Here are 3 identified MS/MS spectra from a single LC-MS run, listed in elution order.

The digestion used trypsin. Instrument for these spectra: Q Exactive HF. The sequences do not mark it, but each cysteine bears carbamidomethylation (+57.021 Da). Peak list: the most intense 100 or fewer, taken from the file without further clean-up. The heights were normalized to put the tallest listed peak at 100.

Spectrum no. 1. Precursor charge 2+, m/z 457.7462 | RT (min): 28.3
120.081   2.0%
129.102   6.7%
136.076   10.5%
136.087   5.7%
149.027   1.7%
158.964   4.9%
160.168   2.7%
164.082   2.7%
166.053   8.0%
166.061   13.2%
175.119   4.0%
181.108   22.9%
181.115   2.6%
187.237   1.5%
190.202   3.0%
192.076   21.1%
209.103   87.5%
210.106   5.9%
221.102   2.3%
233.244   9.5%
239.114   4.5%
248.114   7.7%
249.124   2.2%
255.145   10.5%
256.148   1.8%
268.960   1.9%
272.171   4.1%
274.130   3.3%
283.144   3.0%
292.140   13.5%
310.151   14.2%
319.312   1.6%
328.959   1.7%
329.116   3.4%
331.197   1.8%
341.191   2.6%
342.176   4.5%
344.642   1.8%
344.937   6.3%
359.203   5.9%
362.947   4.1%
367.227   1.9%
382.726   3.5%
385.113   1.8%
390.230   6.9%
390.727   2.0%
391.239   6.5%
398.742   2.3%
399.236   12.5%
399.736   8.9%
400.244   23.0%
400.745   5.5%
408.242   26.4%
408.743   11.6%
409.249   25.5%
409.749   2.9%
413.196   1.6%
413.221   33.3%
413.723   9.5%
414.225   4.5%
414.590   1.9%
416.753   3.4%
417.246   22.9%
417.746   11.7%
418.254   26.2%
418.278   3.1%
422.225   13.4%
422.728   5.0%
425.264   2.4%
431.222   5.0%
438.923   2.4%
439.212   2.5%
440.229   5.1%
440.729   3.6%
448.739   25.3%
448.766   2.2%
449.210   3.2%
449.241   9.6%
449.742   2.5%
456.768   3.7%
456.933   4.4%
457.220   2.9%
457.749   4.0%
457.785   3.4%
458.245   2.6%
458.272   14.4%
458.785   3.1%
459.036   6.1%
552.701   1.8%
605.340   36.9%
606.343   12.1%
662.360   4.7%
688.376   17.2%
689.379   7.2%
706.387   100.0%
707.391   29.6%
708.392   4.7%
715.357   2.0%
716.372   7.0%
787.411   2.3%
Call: AHTFVSPR
Match confidence: 0.98
Competing matches: n/a
Explained intensity: 54%
Annotated peaks: 120.081 imm(F), 175.119 y1, 181.108 a2, 209.103 b2, 210.106 b2 13C, 221.102 internal HT-H2O, 239.114 internal HT, 249.124 internal TF, 255.145 y2-NH3, 256.148 y2-NH3 13C, 272.171 y2, 292.140 b3-H2O, 310.151 b3, 341.191 y3-H2O, 342.176 y3-NH3, 359.203 y3, 413.221 y7-H2O^2, 413.723 y7-H2O^2 13C, 414.225 y7-H2O^2 13C2, 422.225 y7^2, 422.728 y7^2 13C, 439.212 b4-H2O, 448.739 prec-H2O^2, 449.241 prec-H2O^2 13C, 449.742 prec-H2O^2 13C2, 457.749 prec^2, 605.340 y5, 606.343 y5 13C, 688.376 y6-H2O, 689.379 y6-H2O 13C, 706.387 y6, 707.391 y6 13C, 708.392 y6 13C2

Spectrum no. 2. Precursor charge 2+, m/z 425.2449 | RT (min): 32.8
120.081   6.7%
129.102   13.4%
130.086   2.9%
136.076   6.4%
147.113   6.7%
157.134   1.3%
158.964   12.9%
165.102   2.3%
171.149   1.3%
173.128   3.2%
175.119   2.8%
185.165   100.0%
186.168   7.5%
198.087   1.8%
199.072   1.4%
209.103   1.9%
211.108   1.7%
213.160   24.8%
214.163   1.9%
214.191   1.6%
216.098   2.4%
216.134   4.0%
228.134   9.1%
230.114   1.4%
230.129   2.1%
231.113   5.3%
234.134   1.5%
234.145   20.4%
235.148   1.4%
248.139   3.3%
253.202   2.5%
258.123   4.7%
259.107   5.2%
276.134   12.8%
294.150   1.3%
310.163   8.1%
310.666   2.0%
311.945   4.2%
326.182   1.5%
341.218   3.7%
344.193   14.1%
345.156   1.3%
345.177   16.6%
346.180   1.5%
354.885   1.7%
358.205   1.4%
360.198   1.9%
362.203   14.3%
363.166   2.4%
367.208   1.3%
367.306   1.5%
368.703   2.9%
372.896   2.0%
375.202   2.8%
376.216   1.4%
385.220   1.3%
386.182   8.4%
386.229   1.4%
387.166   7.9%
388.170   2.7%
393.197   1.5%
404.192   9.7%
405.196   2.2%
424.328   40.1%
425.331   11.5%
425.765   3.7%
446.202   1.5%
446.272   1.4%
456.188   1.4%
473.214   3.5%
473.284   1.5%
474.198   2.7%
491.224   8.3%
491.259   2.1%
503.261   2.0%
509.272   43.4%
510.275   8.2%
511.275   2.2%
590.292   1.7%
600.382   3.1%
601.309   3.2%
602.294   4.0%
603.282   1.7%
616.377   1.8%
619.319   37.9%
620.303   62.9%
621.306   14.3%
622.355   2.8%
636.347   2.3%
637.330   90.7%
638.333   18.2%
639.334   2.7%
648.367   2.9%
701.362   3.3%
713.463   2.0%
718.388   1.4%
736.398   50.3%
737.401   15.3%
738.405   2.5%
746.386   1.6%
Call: IVQFQSK
Match confidence: 0.90
Competing matches: n/a
Explained intensity: 77%
Annotated peaks: 120.081 imm(F), 129.102 y1-H2O, 130.086 y1-NH3, 147.113 y1, 185.165 a2, 186.168 a2 13C, 198.087 internal QS-H2O, 213.160 b2, 214.163 b2 13C, 216.098 internal QS, 216.134 y2-H2O, 228.134 internal VQ, 234.145 y2, 235.148 y2 13C, 248.139 internal QF-CO, 276.134 internal QF, 310.163 y5-H2O^2, 310.666 y5-H2O^2 13C, 341.218 b3, 344.193 y3-H2O, 345.156 internal FQS-H2O, 345.177 y3-NH3, 346.180 y3-NH3 13C, 362.203 y3, 363.166 internal FQS, 368.703 y6^2, 375.202 internal VQF, 404.192 internal QFQ, 405.196 internal QFQ 13C, 491.224 internal QFQS, 491.259 y4-H2O, 503.261 internal VQFQ, 509.272 y4, 510.275 y4 13C, 511.275 y4 13C2, 619.319 y5-H2O, 620.303 y5-NH3, 621.306 y5-NH3 13C, 637.330 y5, 638.333 y5 13C, 639.334 y5 13C2, 718.388 y6-H2O, 736.398 y6, 737.401 y6 13C, 738.405 y6 13C2

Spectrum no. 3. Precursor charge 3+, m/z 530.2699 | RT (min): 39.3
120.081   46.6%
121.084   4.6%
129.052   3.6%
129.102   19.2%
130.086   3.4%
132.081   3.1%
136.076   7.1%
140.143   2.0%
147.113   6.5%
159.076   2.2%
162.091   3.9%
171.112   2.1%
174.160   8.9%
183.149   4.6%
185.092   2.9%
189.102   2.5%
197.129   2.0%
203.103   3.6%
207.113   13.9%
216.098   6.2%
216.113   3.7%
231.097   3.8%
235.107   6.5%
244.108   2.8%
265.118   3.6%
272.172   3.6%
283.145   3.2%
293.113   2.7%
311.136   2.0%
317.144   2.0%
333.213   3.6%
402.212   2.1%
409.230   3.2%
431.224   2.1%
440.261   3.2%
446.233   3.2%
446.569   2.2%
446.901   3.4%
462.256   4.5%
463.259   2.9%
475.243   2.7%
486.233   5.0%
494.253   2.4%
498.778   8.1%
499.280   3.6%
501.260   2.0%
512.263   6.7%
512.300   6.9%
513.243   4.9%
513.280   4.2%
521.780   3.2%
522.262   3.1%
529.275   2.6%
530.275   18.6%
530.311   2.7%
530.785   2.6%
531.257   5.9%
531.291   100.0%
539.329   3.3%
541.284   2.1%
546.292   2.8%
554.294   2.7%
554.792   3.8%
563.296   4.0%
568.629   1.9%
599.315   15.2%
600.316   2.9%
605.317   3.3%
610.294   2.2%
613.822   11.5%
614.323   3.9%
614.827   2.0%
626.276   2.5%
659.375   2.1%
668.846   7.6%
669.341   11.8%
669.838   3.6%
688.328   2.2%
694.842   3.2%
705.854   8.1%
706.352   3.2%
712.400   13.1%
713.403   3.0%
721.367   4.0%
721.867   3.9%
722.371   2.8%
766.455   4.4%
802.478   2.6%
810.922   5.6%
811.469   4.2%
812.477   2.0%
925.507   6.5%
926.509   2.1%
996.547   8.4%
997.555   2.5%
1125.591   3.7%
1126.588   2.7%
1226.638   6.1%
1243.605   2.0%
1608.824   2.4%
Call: FSQTEANVLHESVK
Match confidence: 0.99
Competing matches: n/a
Explained intensity: 46%
Annotated peaks: 120.081 imm(F), 121.084 imm(F) 13C, 129.102 y1-H2O, 130.086 y1-NH3, 147.113 y1, 203.103 internal TE-CO, 207.113 a2, 216.098 internal SQ, 231.097 internal TE, 235.107 b2, 317.144 internal SQT, 333.213 y3, 462.256 y4, 463.259 y4 13C, 498.778 y9^2, 499.280 y9^2 13C, 554.294 y10-H2O^2, 563.296 y10^2, 599.315 y5, 600.316 y5 13C, 613.822 y11^2, 614.323 y11^2 13C, 614.827 y11^2 13C2, 668.846 y12-H2O^2, 669.341 y12-NH3^2, 669.838 y12-NH3^2 13C, 712.400 y6, 713.403 y6 13C, 721.367 y13^2, 721.867 y13^2 13C, 722.371 y13^2 13C2, 811.469 y7, 812.477 y7 13C, 925.507 y8, 926.509 y8 13C, 996.547 y9, 997.555 y9 13C, 1125.591 y10, 1126.588 y10 13C, 1226.638 y11